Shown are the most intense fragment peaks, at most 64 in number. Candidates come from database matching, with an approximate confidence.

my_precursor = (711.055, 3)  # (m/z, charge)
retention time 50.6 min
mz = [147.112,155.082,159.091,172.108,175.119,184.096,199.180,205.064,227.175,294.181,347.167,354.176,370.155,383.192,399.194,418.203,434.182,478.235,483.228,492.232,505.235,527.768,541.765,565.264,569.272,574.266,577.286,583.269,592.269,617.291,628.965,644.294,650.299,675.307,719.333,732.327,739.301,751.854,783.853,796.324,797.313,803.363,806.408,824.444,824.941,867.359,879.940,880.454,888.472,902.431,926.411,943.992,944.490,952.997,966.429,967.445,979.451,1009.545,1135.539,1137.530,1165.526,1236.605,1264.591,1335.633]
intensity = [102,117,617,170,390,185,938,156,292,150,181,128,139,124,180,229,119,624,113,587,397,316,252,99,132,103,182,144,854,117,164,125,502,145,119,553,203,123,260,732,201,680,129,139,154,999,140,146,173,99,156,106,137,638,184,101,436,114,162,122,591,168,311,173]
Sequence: LIEQYALREEHIDKVFK
Probability: 90%
Runners-up: nothing close
Molecular formula: C98H155N25O28
Share of listed intensity explained: 17%
Bond coverage: 6 of 16
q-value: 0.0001
Protein: Gamma-taxilin (TXLNG, Q9NUQ3)
Location: 279-295
Precursor neutral mass: 2130.143 Da
Peaks accounted for: y1 147.11 | a2 199.18 | b2 227.18 | y2 294.18 | y13 2+ 824.44 | y13 2+ iso1 824.94 | y14 2+ 888.47 | y15-H2O 2+ 943.99 | y15-NH3 2+ 944.49 | y15 2+ 953.00 | y16 2+ 1009.55

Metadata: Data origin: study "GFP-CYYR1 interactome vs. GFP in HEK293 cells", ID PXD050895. Sample origin: Homo sapiens. Experimental condition: strain: HEK293; material: cell lysate; extract: GFP-Trap affinity pull-down. Proteins were proteolysed with trypsin. Instrument and fragmentation method: Q Exactive HF-X, HCD.